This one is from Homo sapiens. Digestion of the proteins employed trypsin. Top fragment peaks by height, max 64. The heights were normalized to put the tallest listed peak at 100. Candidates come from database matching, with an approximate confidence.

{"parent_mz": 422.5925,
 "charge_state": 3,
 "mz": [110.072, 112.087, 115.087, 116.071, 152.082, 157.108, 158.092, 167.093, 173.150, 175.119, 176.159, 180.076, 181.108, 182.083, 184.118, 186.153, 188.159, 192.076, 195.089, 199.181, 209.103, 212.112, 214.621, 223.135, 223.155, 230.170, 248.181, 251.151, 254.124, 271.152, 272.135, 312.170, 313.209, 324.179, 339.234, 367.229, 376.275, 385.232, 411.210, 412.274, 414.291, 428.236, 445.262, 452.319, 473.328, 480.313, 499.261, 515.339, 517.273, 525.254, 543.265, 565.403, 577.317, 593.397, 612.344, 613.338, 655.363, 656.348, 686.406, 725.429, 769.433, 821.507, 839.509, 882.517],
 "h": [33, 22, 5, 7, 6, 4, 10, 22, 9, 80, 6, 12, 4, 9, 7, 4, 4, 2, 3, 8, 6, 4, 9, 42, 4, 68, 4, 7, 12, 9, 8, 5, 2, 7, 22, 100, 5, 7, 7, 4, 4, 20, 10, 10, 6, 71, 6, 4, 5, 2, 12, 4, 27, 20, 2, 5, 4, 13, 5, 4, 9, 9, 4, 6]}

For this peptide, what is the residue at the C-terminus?
Arginine, i.e. R.

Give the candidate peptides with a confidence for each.
(+229.16)-HLIIDNRR
How sure: 0.95

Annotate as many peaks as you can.
110.072 = immonium H; 112.087 = immonium R-NH3; 157.108 = y1-H2O; 158.092 = y1-NH3; 175.119 = y1; 184.118 = b1++; 214.621 = y3-NH3++; 223.135 = y3++; 230.170 = cleaved tag; 271.152 = internal-NR; 272.135 = y4-NH3++; 313.209 = y2-H2O; 339.234 = a1; 367.229 = b1; 428.236 = y3-NH3; 445.262 = y3; 452.319 = a2; 480.313 = b2; 499.261 = internal-IDNR; 543.265 = y4-NH3; 565.403 = a3; 593.397 = b3; 655.363 = y5-H2O; 656.348 = y5-NH3; 769.433 = y6-NH3; 821.507 = b5; 882.517 = y7-NH3

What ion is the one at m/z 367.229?
At m/z 367.229 the ion is b1, which denotes the first residue (H), charge 1+.

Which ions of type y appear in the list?
y1 and y3.